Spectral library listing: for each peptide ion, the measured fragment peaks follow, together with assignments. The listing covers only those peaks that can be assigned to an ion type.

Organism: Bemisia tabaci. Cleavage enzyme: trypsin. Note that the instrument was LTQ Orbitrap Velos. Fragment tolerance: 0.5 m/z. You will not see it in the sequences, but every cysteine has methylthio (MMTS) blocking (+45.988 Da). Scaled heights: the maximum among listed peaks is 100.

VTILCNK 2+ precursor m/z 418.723
173.1	12	a2
201.1	24	b2
296.4	16	b3-18
410.1	71	y3
411.0	5	y3 isotope
427.4	4	b4
523.2	27	y4
524.2	3	y4 isotope
576.3	1	b5
636.3	100	y5
637.3	21	y5 isotope
737.3	11	y6
738.4	2	y6 isotope
Probability correct: 99%

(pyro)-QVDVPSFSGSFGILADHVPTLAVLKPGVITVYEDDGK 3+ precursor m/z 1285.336
726.3	7	y6
926.3	6	y8
1008.1	21	y19^2+
1039.4	4	y9
1057.6	12	y20^2+
1126.1	16	y21^2+
1144.2	100	y33^3+
1177.2	41	y34^3+
1195.3	3	y11
1219.3	17	y23^2+
1292.5	20	y12
1293.5	15	y12 isotope
1332.3	7	y25^2+
1361.1	19	y26^2+
1420.6	11	y13
1421.5	6	y13 isotope
1434.3	8	y27^2+
1506.3	20	y29^2+ or b30-18^2+
1533.9	9	y14
1534.7	4	y14 isotope
1549.9	20	y30^2+
1632.7	4	y15
1715.5	37	y33^2+
1740.7	3	b17
1768.3	5	b34^2+
1826.0	11	b35^2+
Probability correct: 99%

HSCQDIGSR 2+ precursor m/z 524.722
225.1	3	b2
432.4	19	y4
433.4	3	y4 isotope
515.7	100	precursor-18^2+
599.2	4	b5-18
617.2	14	b5
618.1	3	b5 isotope
730.3	1	b6
824.3	11	y7
825.3	4	y7 isotope
911.3	12	y8
912.3	4	y8 isotope
Probability correct: 90%

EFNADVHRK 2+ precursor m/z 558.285
303.4	2	y2
420.4	4	y7^2+
440.4	5	y3
441.4	1	y3 isotope
494.0	11	y8^2+
539.3	12	y4
549.3	100	precursor-18^2+
654.3	6	y5
655.3	1	y5 isotope
725.4	4	y6
726.5	1	y6 isotope
839.4	3	y7
840.4	1	y7 isotope
969.3	3	b8
970.3	1	b8 isotope
Probability correct: 99%